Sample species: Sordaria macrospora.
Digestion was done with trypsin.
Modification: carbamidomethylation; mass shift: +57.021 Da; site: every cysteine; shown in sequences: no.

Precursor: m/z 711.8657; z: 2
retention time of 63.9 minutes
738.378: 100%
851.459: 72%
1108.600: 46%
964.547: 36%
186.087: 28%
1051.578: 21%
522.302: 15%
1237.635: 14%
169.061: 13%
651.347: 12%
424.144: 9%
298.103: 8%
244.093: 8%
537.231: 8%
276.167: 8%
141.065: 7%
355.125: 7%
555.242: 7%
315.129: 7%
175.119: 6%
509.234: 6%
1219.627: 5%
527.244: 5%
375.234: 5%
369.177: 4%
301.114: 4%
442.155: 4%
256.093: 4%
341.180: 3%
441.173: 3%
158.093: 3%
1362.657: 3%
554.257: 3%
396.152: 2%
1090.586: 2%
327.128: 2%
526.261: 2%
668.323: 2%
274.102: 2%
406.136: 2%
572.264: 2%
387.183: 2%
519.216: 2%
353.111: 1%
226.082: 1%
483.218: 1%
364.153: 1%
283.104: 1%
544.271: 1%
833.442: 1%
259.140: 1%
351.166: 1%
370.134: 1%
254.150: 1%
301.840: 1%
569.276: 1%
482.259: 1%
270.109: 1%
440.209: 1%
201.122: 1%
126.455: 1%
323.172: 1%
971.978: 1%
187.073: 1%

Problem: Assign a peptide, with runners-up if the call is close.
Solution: ANEGSLISEFVTR (confidence 99%)

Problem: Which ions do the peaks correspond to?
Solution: a2 = 158.09, b2-NH3 = 169.06, y1 = 175.12, b2 = 186.09, internal-EG = 187.07, internal-SL = 201.12, internal-NE-H2O = 226.08, internal-NE = 244.09, internal-EGS-H2O = 256.09, y2-NH3 = 259.14, internal-EGS = 274.10, y2 = 276.17, internal-NEG-H2O = 283.10, b3-NH3 = 298.10, internal-NEG = 301.11, b3 = 315.13, b4-NH3 = 355.13, internal-SEF = 364.15, y3 = 375.23, b5-H2O = 441.17, b5-NH3 = 442.16, y4 = 522.30, a6 = 544.27, b6-H2O = 554.26, b6-NH3 = 555.24, b6 = 572.26, y5 = 651.35, b7-NH3 = 668.32, y6 = 738.38, y7-H2O = 833.44, y7 = 851.46, y8 = 964.55, y9 = 1051.58, y10-H2O = 1090.59, y10 = 1108.60, y11-H2O = 1219.63, y11 = 1237.64

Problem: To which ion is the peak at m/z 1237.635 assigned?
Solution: The identity of the m/z 1237.635 peak is y11: the last 11 residues (EGSLISEFVTR), charge 1+.

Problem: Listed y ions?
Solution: y1, y2, y3, y4, y5, y6, y7, y8, y9, y10 and y11.

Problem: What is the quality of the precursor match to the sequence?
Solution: m/z calculated: 711.8648. Resulting error: +1.3 ppm.

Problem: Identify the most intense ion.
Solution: The identity of the m/z 738.378 peak is y6: the last 6 residues (SEFVTR), charge 1+.